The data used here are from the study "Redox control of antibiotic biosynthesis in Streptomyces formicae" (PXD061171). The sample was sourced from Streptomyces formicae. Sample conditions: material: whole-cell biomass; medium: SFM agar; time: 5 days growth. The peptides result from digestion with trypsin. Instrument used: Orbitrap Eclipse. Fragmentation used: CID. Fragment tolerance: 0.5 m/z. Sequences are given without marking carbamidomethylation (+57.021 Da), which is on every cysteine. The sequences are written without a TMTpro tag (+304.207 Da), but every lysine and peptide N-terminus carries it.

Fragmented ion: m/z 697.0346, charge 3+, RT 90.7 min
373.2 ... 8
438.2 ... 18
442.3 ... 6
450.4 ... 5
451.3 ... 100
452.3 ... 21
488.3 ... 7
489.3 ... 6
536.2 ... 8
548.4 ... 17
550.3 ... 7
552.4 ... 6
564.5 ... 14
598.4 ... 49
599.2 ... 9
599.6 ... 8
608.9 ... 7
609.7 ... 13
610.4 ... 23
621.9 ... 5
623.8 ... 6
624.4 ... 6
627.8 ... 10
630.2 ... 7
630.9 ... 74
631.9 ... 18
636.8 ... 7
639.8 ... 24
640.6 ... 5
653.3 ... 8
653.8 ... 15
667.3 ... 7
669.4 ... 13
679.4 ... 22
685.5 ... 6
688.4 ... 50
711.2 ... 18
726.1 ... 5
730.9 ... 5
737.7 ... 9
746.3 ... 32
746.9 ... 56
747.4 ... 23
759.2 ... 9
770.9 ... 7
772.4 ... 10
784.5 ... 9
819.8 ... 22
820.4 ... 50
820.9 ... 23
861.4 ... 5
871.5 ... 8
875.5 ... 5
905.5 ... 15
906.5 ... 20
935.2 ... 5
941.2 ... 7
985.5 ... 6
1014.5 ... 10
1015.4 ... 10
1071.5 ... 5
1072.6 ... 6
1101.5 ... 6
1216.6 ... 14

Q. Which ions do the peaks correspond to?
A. 451.3 -> y1; 598.4 -> y2; 669.4 -> y3; 784.5 -> y4; 871.5 -> y5; 624.4 -> b3; 1014.5 -> b7; 1071.5 -> b8; 536.2 -> b8^2+; 609.7 -> b9^2+; 653.8 -> b10^2+; 711.2 -> b11^2+; 746.9 -> b12^2+; 819.8 -> b13^2+; 452.3 -> y1 isotope; 599.2 -> y2 isotope

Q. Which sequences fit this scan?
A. VGYADGFGFSDAFK
How sure: 99%

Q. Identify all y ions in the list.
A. y1, y2, y3, y4 and y5.

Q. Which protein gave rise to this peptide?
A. Transcriptional regulator, AraC family (KY5_4738c, A0A291QE22), residues 270 to 283.

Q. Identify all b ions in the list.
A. b3, b7, b8, b9, b10, b11, b12 and b13.

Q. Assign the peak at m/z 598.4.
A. mz=598.4; ion=y2; description=the last 2 residues (FK), charge 1+